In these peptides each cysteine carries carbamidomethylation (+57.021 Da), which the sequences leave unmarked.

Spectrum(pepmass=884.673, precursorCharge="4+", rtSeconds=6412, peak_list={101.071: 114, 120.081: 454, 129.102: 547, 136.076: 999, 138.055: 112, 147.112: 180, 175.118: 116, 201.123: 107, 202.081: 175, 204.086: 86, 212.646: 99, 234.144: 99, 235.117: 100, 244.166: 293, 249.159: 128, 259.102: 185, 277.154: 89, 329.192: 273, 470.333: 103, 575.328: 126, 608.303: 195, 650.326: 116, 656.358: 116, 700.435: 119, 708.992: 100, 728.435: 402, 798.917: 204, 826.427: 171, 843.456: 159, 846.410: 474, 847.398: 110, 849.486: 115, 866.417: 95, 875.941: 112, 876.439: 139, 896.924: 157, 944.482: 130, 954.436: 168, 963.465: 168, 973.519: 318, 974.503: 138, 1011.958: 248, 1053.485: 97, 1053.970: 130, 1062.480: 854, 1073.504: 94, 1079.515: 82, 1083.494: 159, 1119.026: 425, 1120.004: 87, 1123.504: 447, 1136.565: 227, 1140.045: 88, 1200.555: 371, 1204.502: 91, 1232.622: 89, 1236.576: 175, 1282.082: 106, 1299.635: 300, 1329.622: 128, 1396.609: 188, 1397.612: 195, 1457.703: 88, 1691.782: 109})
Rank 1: KSPSIQGQFYYITDDTPHQSYDDLKCTLSK
How sure: 99%
Mods: only the fixed ones; Formula: C156H235N39O53S; Intensity explained: 59%; Measured neutral mass: 3534.663 Da; Order not fixed by the main ion series: K1-Q8, P17-H18, S20-D23, L24-K25, C26-L28
Identified fragments:
m/z 101.071: Q immonium
m/z 120.081: F immonium
m/z 129.102: y1-18
m/z 136.076: Y immonium
m/z 147.112: y1
m/z 201.123: int. SI
m/z 234.144: y2
m/z 235.117: int. PH
m/z 249.159: int. YI-28
m/z 277.154: int. YI
m/z 608.303: y5
m/z 650.326: b11^2
m/z 826.427: b8
m/z 846.410: y14^2
m/z 849.486: y7
m/z 896.924: y15^2
m/z 954.436: y16^2
m/z 973.519: b9
m/z 1011.958: y17^2
m/z 1053.485: y18-18^2
m/z 1053.970: y18-17^2
m/z 1062.480: y18^2
m/z 1119.026: y19^2
m/z 1136.565: b10
m/z 1200.555: y20^2
m/z 1282.082: y21^2
m/z 1299.635: b11
m/z 1329.622: y11
m/z 1457.703: y12
m/z 1691.782: y14

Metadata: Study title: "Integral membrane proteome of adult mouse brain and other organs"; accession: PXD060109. The sample was sourced from Mus musculus. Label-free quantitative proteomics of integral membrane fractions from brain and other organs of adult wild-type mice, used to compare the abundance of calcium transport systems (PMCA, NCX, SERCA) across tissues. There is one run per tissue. Recorded for this sample: genotype: wild type; material: kidney; extract: integral membrane fraction (carbonate-extracted); time: adult. Enzymatic digestion was performed using trypsin.